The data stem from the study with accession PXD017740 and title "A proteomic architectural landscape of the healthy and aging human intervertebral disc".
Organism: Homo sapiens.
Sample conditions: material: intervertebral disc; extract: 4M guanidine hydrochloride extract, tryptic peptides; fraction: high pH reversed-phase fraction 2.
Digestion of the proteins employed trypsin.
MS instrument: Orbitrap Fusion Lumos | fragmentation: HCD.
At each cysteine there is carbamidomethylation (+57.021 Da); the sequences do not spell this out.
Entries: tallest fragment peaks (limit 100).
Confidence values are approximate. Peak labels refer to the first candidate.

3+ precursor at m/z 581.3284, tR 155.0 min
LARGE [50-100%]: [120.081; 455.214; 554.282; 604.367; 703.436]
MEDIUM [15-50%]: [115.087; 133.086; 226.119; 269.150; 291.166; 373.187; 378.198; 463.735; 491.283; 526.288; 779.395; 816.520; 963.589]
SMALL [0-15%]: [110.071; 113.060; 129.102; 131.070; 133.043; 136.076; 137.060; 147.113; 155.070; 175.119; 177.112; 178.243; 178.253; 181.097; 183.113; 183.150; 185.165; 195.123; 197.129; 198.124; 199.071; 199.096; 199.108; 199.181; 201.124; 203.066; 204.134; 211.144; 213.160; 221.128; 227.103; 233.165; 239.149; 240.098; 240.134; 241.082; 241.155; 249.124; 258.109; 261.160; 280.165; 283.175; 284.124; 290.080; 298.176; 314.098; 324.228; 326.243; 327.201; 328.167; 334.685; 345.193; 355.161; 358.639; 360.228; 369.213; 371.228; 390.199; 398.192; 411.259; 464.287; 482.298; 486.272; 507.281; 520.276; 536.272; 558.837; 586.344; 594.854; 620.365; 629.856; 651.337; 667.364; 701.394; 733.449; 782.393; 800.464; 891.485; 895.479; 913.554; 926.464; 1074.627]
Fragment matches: 120.081 is imm(F); 129.102 is y1-H2O; 147.113 is y1; 183.113 is internal-IS-H2O; 185.165 is internal-LV-CO; 197.129 is internal-VP; 198.124 is internal-PQ-CO; 201.124 is internal-IS; 204.134 is y2; 213.160 is internal-LV; 226.119 is internal-PQ; 233.165 is internal-FL-CO; 241.155 is a2; 261.160 is internal-FL; 269.150 is b2; 291.166 is y3; 326.243 is internal-LVL; 360.228 is internal-FLV; 373.187 is internal-PQF; 378.198 is y4; 398.192 is b3; 455.214 is b4; 482.298 is y9++; 486.272 is internal-PQFL; 491.283 is y5; 526.288 is a5; 536.272 is b5-H2O; 554.282 is b5; 594.854 is y11++; 604.367 is y6; 651.337 is b6; 703.436 is y7; 779.395 is b7; 816.520 is y8; 926.464 is b8; 963.589 is y9; 1074.627 is y10-NH3
ID: [Delta:H(2)C(2)]-IEEGVPQFLVLISSGK
Assignment confidence: probable
Monoisotopic mass: 1740.9662 Da
Precursor mass error: -1.6 ppm
Intensity explained: 69%
Bond coverage: 14 of 15
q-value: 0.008
Organism: Homo sapiens
Order not shown by the fragments: I1-E2